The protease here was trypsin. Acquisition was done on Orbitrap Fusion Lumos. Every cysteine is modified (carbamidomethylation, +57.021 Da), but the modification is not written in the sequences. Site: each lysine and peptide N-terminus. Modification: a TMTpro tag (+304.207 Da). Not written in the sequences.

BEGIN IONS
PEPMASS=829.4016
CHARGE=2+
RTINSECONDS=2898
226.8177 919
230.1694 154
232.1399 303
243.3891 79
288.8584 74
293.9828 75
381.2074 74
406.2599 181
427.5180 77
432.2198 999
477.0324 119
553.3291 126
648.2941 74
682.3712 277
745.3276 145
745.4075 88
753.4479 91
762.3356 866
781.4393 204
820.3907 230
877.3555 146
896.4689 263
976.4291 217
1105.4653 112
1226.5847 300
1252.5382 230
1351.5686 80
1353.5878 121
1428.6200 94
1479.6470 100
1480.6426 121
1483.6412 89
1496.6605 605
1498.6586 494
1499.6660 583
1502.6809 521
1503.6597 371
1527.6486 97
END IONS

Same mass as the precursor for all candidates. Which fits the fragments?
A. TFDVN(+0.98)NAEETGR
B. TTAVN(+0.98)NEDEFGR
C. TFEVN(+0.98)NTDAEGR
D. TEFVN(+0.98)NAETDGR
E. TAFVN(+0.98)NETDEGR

Answer: C
b and y ions matched: 5 for A, 3 for B, 14 for C, 10 for D and 3 for E.

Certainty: 0.99
What each peak is:
232.1399: y2
406.2599: b1
432.2198: y4
553.3291: b2
648.2941: y6
682.3712: b3
753.4479: a4
762.3356: y7
781.4393: b4
820.3907: prec-18^2
877.3555: y8
896.4689: b5
976.4291: y9
1105.4653: y10
1226.5847: b8
1252.5382: y11